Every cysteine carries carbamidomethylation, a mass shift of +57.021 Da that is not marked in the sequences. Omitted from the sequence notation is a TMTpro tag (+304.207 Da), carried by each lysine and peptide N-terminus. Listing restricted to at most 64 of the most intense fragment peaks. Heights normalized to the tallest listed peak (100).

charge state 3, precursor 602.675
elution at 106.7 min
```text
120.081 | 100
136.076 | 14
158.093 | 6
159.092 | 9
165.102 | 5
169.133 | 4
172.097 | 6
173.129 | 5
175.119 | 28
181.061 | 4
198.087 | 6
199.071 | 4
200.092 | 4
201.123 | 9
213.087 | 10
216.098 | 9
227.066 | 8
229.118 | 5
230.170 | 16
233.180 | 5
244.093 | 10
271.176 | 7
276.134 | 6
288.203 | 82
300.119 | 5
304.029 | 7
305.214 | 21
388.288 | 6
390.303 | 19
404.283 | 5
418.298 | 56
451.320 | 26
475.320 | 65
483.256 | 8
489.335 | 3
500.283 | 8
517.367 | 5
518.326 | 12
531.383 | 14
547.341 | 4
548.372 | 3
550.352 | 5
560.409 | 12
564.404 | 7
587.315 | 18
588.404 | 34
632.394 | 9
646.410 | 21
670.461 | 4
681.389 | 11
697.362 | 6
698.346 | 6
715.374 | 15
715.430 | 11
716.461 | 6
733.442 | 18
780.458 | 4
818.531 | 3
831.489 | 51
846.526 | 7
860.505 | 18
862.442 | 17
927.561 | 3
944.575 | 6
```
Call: LGLQDLFQSPDLR, high, 99%
Modified residues: only the fixed ones
Bonds covered: 11 of 12
Protein: Serpin family F member 2 (Serpinf2, A0A8I6AQI7)
Organism: Rattus norvegicus
Residues the ladder does not order: P10-D11
Ions assigned:
```text
120.081 | 100 (imm(F))
136.076 | 14 (?)
158.093 | 6 (y1-NH3+)
159.092 | 9 (?)
165.102 | 5 (?)
169.133 | 4 (?)
172.097 | 6 (?)
173.129 | 5 (?)
175.119 | 28 (y1+)
181.061 | 4 (?)
198.087 | 6 (internal-QS-H2O)
199.071 | 4 (?)
200.092 | 4 (?)
201.123 | 9 (internal-DL-CO)
213.087 | 10 (internal-PD)
216.098 | 9 (internal-QS)
227.066 | 8 (?)
229.118 | 5 (internal-DL)
230.170 | 16 (?)
233.180 | 5 (?)
244.093 | 10 (internal-QD)
271.176 | 7 (y2-NH3+)
276.134 | 6 (internal-FQ)
288.203 | 82 (y2+)
300.119 | 5 (internal-SPD)
304.029 | 7 (?)
305.214 | 21 (cleaved tag)
388.288 | 6 (?)
390.303 | 19 (a1+)
404.283 | 5 (?)
418.298 | 56 (b1+)
451.320 | 26 (?)
475.320 | 65 (b2+)
483.256 | 8 (y4-NH3+)
489.335 | 3 (?)
500.283 | 8 (y4+)
517.367 | 5 (?)
518.326 | 12 (?)
531.383 | 14 (?)
547.341 | 4 (?)
548.372 | 3 (?)
550.352 | 5 (?)
560.409 | 12 (a3+)
564.404 | 7 (?)
587.315 | 18 (y5+)
588.404 | 34 (b3+)
632.394 | 9 (?)
646.410 | 21 (?)
670.461 | 4 (?)
681.389 | 11 (?)
697.362 | 6 (y6-H2O+)
698.346 | 6 (y6-NH3+)
715.374 | 15 (y6+)
715.430 | 11 (?)
716.461 | 6 (b4+)
733.442 | 18 (?)
780.458 | 4 (?)
818.531 | 3 (?)
831.489 | 51 (b5+)
846.526 | 7 (?)
860.505 | 18 (?)
862.442 | 17 (y7+)
927.561 | 3 (?)
944.575 | 6 (b6+)
```

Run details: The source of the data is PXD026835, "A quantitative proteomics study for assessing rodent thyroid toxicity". organism=Rattus norvegicus. Protein cleavage by trypsin. The fragmentation method was HCD, and the measurements were made on Q Exactive HF.